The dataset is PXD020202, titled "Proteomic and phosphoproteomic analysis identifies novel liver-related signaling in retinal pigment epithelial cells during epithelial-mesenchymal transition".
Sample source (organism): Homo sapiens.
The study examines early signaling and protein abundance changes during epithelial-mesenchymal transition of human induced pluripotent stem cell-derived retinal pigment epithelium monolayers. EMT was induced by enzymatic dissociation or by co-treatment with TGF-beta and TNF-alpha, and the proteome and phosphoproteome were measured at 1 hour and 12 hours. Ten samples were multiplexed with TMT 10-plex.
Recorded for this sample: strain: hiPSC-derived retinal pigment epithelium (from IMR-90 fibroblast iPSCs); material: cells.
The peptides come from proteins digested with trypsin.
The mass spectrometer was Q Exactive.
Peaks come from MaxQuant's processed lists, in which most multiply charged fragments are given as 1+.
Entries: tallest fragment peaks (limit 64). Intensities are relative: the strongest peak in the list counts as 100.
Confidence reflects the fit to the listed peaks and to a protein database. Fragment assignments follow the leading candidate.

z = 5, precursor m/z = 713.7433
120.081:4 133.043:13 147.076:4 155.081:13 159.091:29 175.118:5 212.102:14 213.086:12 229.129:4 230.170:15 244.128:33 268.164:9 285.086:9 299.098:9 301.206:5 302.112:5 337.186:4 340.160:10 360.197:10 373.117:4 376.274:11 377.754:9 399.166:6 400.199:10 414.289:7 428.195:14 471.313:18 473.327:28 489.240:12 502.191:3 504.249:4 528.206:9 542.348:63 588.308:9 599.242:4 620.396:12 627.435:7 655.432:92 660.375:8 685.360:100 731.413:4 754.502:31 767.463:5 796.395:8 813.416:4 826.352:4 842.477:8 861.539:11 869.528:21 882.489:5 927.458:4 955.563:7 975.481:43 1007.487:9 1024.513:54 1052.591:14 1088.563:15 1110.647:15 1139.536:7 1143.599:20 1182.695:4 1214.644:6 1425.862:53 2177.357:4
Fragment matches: y1 +R 175.12; y3 +NA 360.20; y4 +E 489.24; y5 +V 588.31; y6 +P 685.36; y7 +Q 813.42; y8 +N 927.46; y9 +P 1024.51; y10 +D 1139.54; b1 +(tmt)-A 301.21; b2 +L 414.29; b3 +G 471.31; b4 +A 542.35; b5 +L 655.43; b6 +V 754.50; b7 +D 869.53; b9 +NC(cam) 1143.60; b10 +A 1214.64; y2-NH3 229.13; y7-NH3 796.40; y9-NH3 1007.49; y9-NH3++ 504.25; a5 627.44; int. PG 155.08; int. PN 212.10; int. PD 213.09; int. PGL 268.16; int. DW 302.11; int. PNQ 340.16; int. C(cam)PD 373.12; int. PDW 399.17; int. PGLC(cam) 428.20; int. DWEA 502.19; int. PDWE 528.21; int. PDWEA 599.24; immonium C(cam) 133.04; immonium W 159.09; tag ion 230.17
Plausible peptides:
1) (tmt)-ALGALVDNC(cam)APGLC(cam)PDWEAWDPNQPVENAR, 99%
Modified residues: a TMT 6/10/11-plex tag on the N-terminus, carbamidomethylation on C9 and carbamidomethylation on C14; Chemical formula: C152[13C]4H235N42[15N]O49S2; Theoretical neutral mass: 3563.6765 Da; Mass error: +1.0 ppm; Intensity explained: 66%; Bonds covered: 18 of 29; Protein's organism: Homo sapiens; Residues whose order the peaks leave open: N8-C9, P11-W20, N28-A29